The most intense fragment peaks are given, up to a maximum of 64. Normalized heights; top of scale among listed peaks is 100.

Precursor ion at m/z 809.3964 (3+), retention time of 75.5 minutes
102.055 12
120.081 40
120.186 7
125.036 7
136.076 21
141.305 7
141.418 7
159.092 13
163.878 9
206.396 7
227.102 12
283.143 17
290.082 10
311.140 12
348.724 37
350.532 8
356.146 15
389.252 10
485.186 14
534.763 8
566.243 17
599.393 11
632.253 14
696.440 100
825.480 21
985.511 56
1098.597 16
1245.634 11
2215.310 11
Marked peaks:
389.25: y3
599.39: y5
696.44: y6
348.72: y6^2+
825.48: y7
985.51: y8
1098.60: y9
311.14: b2
566.24: b4-18
283.14: a2
227.10: int. PE
290.08: int. C(+57.02)E
356.15: int. PEE
485.19: int. PEEE
632.25: int. PEEEF
102.06: imm. E
120.08: imm. F
136.08: imm. Y
159.09: imm. W
Top candidate: YFWSIPEEEFLC(+57.02)EPPLITR (0.90)
Modifications: carbamidomethylation on C12
Theoretical neutral mass: 2425.1664 Da
Error: +0.4 ppm
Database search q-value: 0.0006
Observed mass: 2425.167 Da
Stretches of unproven order: Y1-F2, W3-F10, P15-L16, I17-R19

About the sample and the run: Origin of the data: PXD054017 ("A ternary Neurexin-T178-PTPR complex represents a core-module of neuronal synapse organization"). Organisms in this study: Mus musculus and Rattus norvegicus. The digestion used trypsin.